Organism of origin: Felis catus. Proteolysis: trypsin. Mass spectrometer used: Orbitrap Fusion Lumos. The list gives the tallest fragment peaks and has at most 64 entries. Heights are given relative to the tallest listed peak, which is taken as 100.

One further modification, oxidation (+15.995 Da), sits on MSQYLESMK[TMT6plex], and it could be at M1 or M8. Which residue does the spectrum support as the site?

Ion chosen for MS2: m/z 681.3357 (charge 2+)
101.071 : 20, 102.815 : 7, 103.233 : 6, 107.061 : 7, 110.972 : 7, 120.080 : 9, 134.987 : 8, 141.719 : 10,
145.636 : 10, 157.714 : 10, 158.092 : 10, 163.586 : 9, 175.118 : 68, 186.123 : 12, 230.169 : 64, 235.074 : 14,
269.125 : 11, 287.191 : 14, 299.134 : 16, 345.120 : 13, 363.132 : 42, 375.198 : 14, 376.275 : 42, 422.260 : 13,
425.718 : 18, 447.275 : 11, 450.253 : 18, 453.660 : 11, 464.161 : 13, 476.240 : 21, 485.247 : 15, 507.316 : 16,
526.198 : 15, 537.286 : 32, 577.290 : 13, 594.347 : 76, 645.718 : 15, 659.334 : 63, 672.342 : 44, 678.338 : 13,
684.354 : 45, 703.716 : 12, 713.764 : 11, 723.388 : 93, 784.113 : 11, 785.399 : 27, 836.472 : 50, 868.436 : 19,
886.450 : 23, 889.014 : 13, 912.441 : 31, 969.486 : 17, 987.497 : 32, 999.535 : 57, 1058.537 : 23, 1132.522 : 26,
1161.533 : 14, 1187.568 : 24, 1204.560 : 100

The site is M1: M[Oxidation]SQYLESMK[TMT6plex]. With the modification on M1 there is a fit to y_3 at 594.347, y_4 at 723.388 and y_6 at 999.535; with it on M8 there is not.

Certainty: 99%
Peaks accounted for:
- 101.071: Q immonium
- 230.169: intact tag
- 235.074: b_2
- 299.134: b_3-64
- 345.120: b_3-18
- 363.132: b_3
- 376.275: y_1
- 507.316: y_2
- 526.198: b_4
- 594.347: y_3
- 723.388: y_4
- 836.472: y_5
- 999.535: y_6